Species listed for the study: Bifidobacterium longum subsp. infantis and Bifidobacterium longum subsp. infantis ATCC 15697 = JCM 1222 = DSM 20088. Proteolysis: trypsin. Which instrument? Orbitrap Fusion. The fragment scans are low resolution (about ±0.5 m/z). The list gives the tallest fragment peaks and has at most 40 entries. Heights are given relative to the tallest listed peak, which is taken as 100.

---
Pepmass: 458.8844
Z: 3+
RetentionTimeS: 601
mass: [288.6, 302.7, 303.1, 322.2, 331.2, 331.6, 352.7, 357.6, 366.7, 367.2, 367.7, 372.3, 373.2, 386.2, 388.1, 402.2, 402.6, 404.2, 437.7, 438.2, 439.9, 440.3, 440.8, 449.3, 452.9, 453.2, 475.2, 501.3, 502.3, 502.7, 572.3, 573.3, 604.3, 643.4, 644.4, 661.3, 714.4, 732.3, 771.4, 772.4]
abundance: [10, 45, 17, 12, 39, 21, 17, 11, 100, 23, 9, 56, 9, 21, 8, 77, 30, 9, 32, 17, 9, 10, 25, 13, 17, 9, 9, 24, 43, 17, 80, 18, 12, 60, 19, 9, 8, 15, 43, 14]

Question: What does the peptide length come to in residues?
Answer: 14 residues in total.

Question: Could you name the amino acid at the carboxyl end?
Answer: Residue: lysine (K).

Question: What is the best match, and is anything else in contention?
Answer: HEHAEGAAAEPGAK
Match confidence: 99%

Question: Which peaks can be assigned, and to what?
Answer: 302.7 b5^2+, 322.2 y7^2+, 331.2 b6^2+, 357.6 y8^2+ or b7-18^2+, 366.7 b7^2+, 372.3 y4, 373.2 y4 isotope, 386.2 b3-18 or y9^2+, 402.2 b8^2+, 404.2 b3, 437.7 b9^2+, 453.2 precursor-18^3+, 475.2 b4, 501.3 y5, 502.3 b10^2+, 572.3 y6, 573.3 y6 isotope, 604.3 b5, 643.4 y7, 644.4 y7 isotope, 661.3 b6, 714.4 y8, 732.3 b7, 771.4 y9, 772.4 y9 isotope

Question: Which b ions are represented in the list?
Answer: b3, b4, b5, b6, b7, b8, b9 and b10.

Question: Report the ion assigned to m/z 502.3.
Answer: You are looking at b10^2+ at m/z 502.3, which corresponds to the first 10 residues (HEHAEGAAAE), charge 2+.

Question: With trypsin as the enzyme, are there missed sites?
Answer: Missed sites: 0.

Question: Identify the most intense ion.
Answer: m/z 366.7 is b7^2+: the first 7 residues (HEHAEGA), charge 2+.